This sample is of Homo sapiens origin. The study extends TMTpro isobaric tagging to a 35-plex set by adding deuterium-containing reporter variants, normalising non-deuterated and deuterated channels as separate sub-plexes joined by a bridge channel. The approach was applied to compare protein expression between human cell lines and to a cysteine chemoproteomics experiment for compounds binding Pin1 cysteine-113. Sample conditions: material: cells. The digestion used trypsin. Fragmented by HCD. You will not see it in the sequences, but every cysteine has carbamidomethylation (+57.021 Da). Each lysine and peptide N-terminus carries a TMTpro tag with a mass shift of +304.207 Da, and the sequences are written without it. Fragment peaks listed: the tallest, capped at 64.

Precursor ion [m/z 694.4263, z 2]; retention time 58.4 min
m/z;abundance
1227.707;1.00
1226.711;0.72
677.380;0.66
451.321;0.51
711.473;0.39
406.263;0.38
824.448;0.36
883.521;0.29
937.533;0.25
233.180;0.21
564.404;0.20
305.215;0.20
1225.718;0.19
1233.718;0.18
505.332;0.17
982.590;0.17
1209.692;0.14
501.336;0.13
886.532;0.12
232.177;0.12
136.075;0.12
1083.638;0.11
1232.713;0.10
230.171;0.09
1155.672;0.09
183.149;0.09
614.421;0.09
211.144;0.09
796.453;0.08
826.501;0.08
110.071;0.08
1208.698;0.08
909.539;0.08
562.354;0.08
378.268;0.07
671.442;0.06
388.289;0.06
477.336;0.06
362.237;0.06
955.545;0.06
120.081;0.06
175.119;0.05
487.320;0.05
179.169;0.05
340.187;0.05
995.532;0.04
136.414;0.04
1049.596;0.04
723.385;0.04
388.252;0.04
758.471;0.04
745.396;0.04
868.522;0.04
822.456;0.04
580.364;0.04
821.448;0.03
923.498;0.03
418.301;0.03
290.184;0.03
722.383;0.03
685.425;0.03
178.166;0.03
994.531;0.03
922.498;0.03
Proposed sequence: TVGDFLK
P(correct): 99%
Calculated mass: 1386.8368 Da
Mass error: +0.9 ppm
Intensity explained: 47%
Backbone bonds with an ion: 6 of 6
From protein: 2'-5'-oligoadenylate synthase 3 (OAS3, Q9Y6K5)
Organism: Homo sapiens
Stretches of unproven order: none
Ions assigned:
| m/z | ion |
|---|---|
| 120.08 | immonium F |
| 305.22 | tag ion |
| 378.27 | a1 |
| 406.26 | b1 |
| 451.32 | y1 |
| 477.34 | a2 |
| 487.32 | b2-H2O |
| 505.33 | b2 |
| 562.35 | b3 |
| 564.40 | y2 |
| 677.38 | b4 |
| 685.43 | parent-H2O++ |
| 711.47 | y3 |
| 796.45 | a5 |
| 824.45 | b5 |
| 826.50 | y4 |
| 883.52 | y5 |
| 909.54 | a6 |
| 937.53 | b6 |
| 982.59 | y6 |